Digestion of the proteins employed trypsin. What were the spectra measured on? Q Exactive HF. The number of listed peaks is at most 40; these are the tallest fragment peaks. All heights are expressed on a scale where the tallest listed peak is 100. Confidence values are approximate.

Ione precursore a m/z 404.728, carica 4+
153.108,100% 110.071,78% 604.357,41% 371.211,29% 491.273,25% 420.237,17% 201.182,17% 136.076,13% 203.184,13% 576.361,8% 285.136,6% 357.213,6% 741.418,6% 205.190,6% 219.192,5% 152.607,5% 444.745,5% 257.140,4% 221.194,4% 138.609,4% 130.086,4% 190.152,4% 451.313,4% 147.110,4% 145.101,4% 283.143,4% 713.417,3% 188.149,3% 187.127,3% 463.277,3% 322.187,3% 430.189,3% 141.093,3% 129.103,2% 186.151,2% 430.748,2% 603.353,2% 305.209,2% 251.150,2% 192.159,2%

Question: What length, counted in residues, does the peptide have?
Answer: 8 residues in total.

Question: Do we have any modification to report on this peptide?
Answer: Yes. Modification entry: an iTRAQ 8-plex tag on the N-terminus and an iTRAQ 8-plex tag on K8.

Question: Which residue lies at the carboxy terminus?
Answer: K, lysine.

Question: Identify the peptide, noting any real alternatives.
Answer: (itraq8)-DAIHFYNK(itraq8)
Certainty: 0.99

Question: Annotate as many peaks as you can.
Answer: immonium H (110.07); immonium Y (136.08); IH internal (251.15); HF-CO internal (257.14); HF internal (285.14); intact tag (305.21); AIH internal (322.19); b4++ (371.21); b1 (420.24); b5++ (444.75); y1 (451.31); a2 (463.28); b2 (491.27); a3 (576.36); b3 (604.36); a4 (713.42); b4 (741.42)

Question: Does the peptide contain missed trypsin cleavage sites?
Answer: No missed cleavages.